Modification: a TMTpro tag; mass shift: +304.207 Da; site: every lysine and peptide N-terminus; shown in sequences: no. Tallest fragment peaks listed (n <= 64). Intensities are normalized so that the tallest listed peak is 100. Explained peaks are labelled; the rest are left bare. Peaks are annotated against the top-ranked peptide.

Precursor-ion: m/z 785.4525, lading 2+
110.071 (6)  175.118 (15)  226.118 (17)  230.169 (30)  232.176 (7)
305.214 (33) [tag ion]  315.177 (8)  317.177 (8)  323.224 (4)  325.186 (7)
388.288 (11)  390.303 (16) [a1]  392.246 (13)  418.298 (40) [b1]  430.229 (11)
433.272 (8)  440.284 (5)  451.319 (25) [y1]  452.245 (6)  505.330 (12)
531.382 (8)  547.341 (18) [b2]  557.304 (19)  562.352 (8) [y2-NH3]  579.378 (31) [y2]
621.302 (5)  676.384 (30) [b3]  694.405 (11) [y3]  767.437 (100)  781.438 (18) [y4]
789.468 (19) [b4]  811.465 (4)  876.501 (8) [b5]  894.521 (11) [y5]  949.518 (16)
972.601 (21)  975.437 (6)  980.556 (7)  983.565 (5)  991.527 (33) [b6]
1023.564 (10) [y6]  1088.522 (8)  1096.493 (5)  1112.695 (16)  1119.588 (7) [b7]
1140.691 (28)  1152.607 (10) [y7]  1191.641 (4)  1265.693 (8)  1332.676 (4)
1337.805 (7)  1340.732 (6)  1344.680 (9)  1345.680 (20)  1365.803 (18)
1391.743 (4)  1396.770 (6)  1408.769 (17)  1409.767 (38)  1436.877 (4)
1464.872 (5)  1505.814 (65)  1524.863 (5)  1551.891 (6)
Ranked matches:
1. LEELSDQK [almost certain]
Precursor error: -0.2 ppm | Share of listed intensity explained: 34% | Bond coverage: 7 of 7 | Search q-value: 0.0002 | Source protein: Inositol 1,4,5-trisphosphate-gated calcium channel ITPR3 (Itpr3, P70227) | Residues: 538-545 | Taxon: Mus musculus | Measured neutral mass: 1568.890 Da | Order not fixed by the main ion series: none

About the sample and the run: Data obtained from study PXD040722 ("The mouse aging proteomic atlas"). In terms of species, the sample is from Mus musculus. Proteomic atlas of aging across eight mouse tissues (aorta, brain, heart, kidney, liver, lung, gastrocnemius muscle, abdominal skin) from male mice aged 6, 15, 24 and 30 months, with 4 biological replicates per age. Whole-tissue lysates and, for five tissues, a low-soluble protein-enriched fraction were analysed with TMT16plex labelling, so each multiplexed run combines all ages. Conditions of this sample: strain: C57BL/6J; genotype: wild type; mixed in run: ages 6, 15, 24 and 30 months. Digested with trypsin. Instrument of acquisition: Orbitrap Fusion Lumos.